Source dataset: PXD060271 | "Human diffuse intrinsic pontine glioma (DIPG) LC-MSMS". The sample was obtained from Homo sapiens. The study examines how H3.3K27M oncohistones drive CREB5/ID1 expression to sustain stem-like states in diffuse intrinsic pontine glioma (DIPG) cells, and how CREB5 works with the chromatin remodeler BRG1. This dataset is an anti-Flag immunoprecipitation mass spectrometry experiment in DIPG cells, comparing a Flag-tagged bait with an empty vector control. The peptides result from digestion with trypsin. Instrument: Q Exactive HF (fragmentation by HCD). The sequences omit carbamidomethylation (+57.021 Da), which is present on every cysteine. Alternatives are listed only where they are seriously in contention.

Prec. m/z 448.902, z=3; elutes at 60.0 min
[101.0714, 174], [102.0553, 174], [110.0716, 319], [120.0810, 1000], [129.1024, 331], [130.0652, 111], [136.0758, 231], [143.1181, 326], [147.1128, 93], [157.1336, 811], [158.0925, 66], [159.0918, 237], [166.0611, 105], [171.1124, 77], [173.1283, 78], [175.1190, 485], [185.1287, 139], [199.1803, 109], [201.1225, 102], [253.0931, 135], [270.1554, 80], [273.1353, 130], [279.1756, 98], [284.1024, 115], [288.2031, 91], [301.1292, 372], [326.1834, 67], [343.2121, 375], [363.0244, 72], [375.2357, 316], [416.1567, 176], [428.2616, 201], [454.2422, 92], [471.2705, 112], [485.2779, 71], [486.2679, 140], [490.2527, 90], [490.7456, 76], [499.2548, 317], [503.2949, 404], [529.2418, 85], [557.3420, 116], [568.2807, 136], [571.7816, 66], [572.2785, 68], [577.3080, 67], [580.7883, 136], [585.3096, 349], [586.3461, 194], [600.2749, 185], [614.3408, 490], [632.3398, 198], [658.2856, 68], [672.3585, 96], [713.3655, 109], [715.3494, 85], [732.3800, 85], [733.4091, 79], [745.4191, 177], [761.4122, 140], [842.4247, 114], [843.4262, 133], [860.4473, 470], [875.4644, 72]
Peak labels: 175.1190: y1 +R, 288.2031: y2 +I, 375.2357: y3 +S, 503.2949: y4 +Q, 632.3398: y5 +E, 745.4191: y6 +L, 860.4473: y7 +D, 499.2548: y8²⁺ +H, 580.7883: y9²⁺ +Y, 185.1287: b2 +AI, 600.2749: b5 +YHD, 713.3655: b6 +L, 158.0925: y1-NH3, 485.2779: y4-H2O, 486.2679: y4-NH3, 843.4262: y7-NH3, 490.2527: y8-H2O²⁺, 490.7456: y8-NH3²⁺, 571.7816: y9-H2O²⁺, 572.2785: y9-NH3²⁺, 157.1336: a2, 173.1283: internal SI-CO, 201.1225: internal SI, 253.0931: internal HD, 273.1353: internal YH-CO, 301.1292: internal YH, 416.1567: internal YHD, 529.2418: internal IYHD, 101.0714: Imm-Q, 102.0553: Imm-E, 110.0716: Imm-H, 136.0758: Imm-Y
Best match: AIYHDLEQSIR
Chance of being right: 99%
Modified residues: none; Calculated monoisotopic mass: 1343.6834 Da; Intensity explained: 53%; Bond coverage: 9 of 10; Protein's organism: Homo sapiens; Measured neutral mass: 1343.684 Da